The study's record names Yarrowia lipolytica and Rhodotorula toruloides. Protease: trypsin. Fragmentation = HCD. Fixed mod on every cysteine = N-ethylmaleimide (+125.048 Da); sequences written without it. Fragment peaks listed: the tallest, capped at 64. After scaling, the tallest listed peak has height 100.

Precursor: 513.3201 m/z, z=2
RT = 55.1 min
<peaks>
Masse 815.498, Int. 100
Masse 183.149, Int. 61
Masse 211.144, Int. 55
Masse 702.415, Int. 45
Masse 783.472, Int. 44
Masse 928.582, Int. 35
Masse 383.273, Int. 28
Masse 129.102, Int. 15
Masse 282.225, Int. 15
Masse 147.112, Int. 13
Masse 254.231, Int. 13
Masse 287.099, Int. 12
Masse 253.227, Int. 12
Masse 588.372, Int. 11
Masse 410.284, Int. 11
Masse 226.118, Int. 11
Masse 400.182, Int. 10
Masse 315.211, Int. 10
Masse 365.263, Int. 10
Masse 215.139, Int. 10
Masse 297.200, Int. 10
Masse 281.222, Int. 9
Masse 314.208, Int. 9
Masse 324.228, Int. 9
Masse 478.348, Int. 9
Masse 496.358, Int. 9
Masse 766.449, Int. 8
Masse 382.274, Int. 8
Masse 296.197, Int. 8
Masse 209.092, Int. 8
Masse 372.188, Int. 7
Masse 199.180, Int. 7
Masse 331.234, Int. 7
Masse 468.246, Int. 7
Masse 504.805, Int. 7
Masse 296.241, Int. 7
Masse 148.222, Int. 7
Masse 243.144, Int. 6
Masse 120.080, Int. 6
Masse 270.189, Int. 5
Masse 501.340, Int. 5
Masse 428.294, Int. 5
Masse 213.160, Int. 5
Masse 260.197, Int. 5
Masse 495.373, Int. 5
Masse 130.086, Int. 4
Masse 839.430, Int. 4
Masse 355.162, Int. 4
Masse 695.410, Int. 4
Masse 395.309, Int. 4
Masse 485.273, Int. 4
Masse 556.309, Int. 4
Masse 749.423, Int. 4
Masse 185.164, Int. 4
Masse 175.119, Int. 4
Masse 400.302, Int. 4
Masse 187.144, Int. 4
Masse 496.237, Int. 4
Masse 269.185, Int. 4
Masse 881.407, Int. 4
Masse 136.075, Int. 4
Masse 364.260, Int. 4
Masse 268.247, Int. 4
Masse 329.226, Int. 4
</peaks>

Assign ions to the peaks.
129.10 y1-H2O; 130.09 y1-NH3; 147.11 y1; 183.15 a2; 211.14 b2; 260.20 y2; 314.21 y3-NH3; 324.23 b3; 331.23 y3; 372.19 internal INSG; 501.34 y5; 504.81 prec-NH3²⁺; 588.37 y6; 695.41 b7; 702.42 y7; 749.42 b8-NH3; 766.45 b8; 815.50 y8; 928.58 y9

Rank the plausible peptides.
1. PLINSGIAIK: 0.99

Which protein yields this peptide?
aspartyl aminopeptidase (RHTO0S_25e01178g, A0A061BMU6, Rhodotorula toruloides), residues 386 to 395; it is shared, with other genes numbering 3.

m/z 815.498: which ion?
m/z: 815.498 | Ion: y8 | Description: the last 8 residues (INSGIAIK), charge 1+

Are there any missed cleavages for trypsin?
Missed sites: 0.

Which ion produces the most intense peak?
m/z 815.498 is identified as y8, representing the last 8 residues (INSGIAIK), charge 1+.